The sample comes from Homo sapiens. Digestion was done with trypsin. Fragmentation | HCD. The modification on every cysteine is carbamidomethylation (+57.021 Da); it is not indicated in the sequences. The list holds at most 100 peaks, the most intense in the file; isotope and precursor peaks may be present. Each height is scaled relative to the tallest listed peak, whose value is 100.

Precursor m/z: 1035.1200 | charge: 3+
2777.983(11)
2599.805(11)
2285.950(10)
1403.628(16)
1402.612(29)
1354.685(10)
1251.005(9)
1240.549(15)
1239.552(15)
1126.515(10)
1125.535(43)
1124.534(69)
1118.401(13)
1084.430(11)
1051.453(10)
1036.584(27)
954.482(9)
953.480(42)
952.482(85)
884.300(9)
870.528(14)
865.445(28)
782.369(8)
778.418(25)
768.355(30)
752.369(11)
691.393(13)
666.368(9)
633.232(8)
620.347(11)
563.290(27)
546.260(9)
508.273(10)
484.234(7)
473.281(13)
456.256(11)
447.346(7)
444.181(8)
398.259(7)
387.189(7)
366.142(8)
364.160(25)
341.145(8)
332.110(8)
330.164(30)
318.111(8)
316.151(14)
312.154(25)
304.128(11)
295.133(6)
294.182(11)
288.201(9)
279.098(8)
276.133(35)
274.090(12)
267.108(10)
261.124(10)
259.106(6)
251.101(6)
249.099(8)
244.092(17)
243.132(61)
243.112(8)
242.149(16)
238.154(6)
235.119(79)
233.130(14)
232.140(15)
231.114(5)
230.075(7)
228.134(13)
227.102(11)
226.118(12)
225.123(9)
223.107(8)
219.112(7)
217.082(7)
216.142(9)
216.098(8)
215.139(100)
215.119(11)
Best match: LESMDNCPHEFLQVYDGDSSSAFQLGR as its M+1 isotope (confidence 80%) or LESMDNCPHEFLQ(deam)VYDGDSSSAFQLGR (confidence 5%)
Either deamidation, or the instrument picked a heavier isotope.
From protein: Cubilin (CUBN, O60494) | Position in protein: 521-547
Explained peaks for the first candidate: 215.14 [a2]; 216.14 [a2 isotope]; 217.08 [internal ES]; 219.11 [internal AF]; 225.12 [b2-H2O]; 228.13 [internal QV]; 230.08 [internal DN]; 232.14 [y2]; 235.12 [internal PH]; 242.15 [internal LQ]; 243.13 [b2]; 249.10 [internal HE-H2O]; 251.10 [internal YD-CO]; 267.11 [internal HE]; 276.13 [internal FQ]; 279.10 [internal YD]; 312.15 [b3-H2O]; 330.16 [b3]; 364.16 [internal PHE]; 456.26 [y4-NH3]; 473.28 [y4]; 620.35 [y5]; 691.39 [y6]; 752.37 [internal PHEFLQ]; 778.42 [y7]; 865.45 [y8]; 952.48 [y9]; 953.48 [y9 isotope]; 954.48 [y9 2nd isotope]; 1084.43 [b9]; 1124.53 [y11]; 1125.54 [y11 isotope]; 1239.55 [y12]; 1240.55 [y12 isotope]; 1402.61 [y13]; 1403.63 [y13 isotope]